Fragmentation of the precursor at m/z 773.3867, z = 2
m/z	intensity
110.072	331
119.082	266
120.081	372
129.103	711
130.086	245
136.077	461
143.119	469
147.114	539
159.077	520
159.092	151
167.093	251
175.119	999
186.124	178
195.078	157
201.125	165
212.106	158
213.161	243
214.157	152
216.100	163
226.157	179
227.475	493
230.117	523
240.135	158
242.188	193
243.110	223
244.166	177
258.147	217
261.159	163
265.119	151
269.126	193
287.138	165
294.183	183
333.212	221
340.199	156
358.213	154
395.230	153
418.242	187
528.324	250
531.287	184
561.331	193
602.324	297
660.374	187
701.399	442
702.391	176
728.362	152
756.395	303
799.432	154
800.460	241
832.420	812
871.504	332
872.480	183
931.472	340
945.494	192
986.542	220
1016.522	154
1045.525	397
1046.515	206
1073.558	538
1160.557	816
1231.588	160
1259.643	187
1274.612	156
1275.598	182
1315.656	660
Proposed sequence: AGTGVDNVD[Carbamidomethyl]LEAATR
Chance of being right: 0.85
Modifications: carbamidomethylation on D9; Molecular formula: C62H104N20O26; Mass error: +10.2 ppm; Species: Homo sapiens; Stretches of unproven order: A1-T3, L10-E11, A12-T14
Marked peaks:
110.072	331	unknown
119.082	266	unknown
120.081	372	unknown
129.103	711	unknown
130.086	245	unknown
136.077	461	unknown
143.119	469	unknown
147.114	539	unknown
159.077	520	unknown
159.092	151	unknown
167.093	251	unknown
175.119	999	y1
186.124	178	unknown
195.078	157	unknown
201.125	165	unknown
212.106	158	b3-H2O
213.161	243	unknown
214.157	152	unknown
216.100	163	internal GTG
226.157	179	unknown
227.475	493	unknown
230.117	523	b3
240.135	158	internal TGV-H2O
242.188	193	unknown
243.110	223	unknown
244.166	177	unknown
258.147	217	internal TGV
261.159	163	unknown
265.119	151	unknown
269.126	193	b4-H2O
287.138	165	b4
294.183	183	unknown
333.212	221	unknown
340.199	156	unknown
358.213	154	unknown
395.230	153	unknown
418.242	187	y4
528.324	250	unknown
531.287	184	unknown
561.331	193	unknown
602.324	297	unknown
660.374	187	y6
701.399	442	unknown
702.391	176	unknown
728.362	152	unknown
756.395	303	unknown
799.432	154	unknown
800.460	241	unknown
832.420	812	y7
871.504	332	unknown
872.480	183	unknown
931.472	340	y8
945.494	192	unknown
986.542	220	unknown
1016.522	154	unknown
1045.525	397	y9
1046.515	206	unknown
1073.558	538	unknown
1160.557	816	y10
1231.588	160	unknown
1259.643	187	y11
1274.612	156	unknown
1275.598	182	unknown
1315.656	660	unknown

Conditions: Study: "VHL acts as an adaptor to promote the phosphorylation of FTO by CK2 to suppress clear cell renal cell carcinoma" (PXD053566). Biological source: Homo sapiens. Enzymatic digestion was performed using trypsin. Spectra from Q Exactive HF, fragmentation method HCD.